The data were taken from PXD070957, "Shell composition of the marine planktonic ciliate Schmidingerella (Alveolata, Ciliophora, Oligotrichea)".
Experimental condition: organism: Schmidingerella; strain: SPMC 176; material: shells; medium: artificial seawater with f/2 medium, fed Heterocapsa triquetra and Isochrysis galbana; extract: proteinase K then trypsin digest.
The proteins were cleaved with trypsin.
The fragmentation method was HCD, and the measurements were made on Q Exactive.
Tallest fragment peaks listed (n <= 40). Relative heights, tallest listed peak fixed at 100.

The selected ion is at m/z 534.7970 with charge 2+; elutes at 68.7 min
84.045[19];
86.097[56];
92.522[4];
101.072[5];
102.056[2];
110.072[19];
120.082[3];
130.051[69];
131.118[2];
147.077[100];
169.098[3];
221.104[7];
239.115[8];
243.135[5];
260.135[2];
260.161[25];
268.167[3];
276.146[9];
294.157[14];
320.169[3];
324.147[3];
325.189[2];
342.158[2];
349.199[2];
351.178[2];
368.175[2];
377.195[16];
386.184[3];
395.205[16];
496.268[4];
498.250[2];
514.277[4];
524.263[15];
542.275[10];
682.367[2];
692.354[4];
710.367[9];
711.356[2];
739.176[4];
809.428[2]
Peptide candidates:
  ERKTFFLQ	0.65
Neutral mass: 1067.579 Da
Fragment assignments:
84.045[19] "imm E-18";
86.097[56] "imm L/I";
92.522[4] "unknown";
101.072[5] "imm Q";
102.056[2] "a1";
110.072[19] "unknown";
120.082[3] "imm F";
130.051[69] "y1-17";
131.118[2] "unknown";
147.077[100] "y1";
169.098[3] "unknown";
221.104[7] "unknown";
239.115[8] "unknown";
243.135[5] "y2-17";
260.135[2] "unknown";
260.161[25] "y2";
268.167[3] "unknown";
276.146[9] "unknown";
294.157[14] "unknown";
320.169[3] "unknown";
324.147[3] "unknown";
325.189[2] "unknown";
342.158[2] "unknown";
349.199[2] "unknown";
351.178[2] "unknown";
368.175[2] "unknown";
377.195[16] "unknown";
386.184[3] "unknown";
395.205[16] "unknown";
496.268[4] "unknown";
498.250[2] "unknown";
514.277[4] "unknown";
524.263[15] "unknown";
542.275[10] "unknown";
682.367[2] "unknown";
692.354[4] "unknown";
710.367[9] "unknown";
711.356[2] "unknown";
739.176[4] "unknown";
809.428[2] "b6"